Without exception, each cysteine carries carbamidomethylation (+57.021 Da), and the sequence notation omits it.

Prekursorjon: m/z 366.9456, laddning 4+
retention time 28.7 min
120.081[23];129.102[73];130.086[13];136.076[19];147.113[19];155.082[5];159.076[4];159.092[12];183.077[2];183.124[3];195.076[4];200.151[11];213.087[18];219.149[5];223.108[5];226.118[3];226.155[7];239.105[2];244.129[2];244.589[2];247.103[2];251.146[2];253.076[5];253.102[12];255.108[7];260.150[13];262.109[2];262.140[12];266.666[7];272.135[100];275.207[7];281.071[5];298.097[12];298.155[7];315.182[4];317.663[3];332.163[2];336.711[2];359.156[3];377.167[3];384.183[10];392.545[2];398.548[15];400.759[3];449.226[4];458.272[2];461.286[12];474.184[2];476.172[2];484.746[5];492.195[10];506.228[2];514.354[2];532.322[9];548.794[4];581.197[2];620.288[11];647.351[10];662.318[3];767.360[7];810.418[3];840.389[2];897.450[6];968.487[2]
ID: RDPKASYDAWKK
Match confidence: high, 99%
Alternative assignments: n/a
Chemical formula: C66H101N19O19
Calculated monoisotopic mass: 1463.7521 Da
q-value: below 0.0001
Peaks accounted for: 147.113 y1, 275.207 y2, 461.286 y3, 532.322 y4, 266.666 y4^2+, 647.351 y5, 810.418 y6, 897.450 y7, 449.226 y7^2+, 968.487 y8, 484.746 y8^2+, 548.794 y9^2+, 398.548 y10^3+, 272.135 b2, 129.102 y1-H2O, 130.086 y1-NH3, 255.108 b2-NH3, 159.076 int(AS), 213.087 int(DP), 226.155 int(PK), 315.182 int(WK), 662.318 int(PKASYD), 136.076 imm Y, 159.092 imm W

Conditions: Proteins were cut into peptides with trypsin. Which instrument and fragmentation? Orbitrap Exploris 480 and HCD.